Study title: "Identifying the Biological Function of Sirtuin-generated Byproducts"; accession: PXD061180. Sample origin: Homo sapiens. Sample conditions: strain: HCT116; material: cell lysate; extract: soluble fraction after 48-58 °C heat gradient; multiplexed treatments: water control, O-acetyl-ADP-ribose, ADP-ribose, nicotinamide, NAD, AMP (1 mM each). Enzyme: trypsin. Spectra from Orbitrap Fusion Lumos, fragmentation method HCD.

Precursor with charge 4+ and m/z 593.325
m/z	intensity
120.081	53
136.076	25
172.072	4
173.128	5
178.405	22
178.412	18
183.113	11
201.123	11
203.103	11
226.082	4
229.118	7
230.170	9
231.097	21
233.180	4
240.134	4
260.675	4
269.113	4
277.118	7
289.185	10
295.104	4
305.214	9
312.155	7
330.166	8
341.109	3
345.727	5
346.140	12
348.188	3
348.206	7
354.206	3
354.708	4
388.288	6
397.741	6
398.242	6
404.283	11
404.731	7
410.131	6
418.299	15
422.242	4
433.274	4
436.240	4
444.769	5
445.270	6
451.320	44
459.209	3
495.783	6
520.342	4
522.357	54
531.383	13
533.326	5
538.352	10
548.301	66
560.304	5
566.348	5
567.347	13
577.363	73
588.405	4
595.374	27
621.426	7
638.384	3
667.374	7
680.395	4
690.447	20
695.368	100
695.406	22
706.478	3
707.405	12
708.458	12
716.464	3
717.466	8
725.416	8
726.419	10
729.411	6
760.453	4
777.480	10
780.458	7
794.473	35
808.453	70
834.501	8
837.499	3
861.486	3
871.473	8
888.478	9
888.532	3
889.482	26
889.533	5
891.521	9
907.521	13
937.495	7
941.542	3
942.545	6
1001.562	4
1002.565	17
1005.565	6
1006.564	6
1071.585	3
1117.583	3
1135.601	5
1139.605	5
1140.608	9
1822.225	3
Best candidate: none found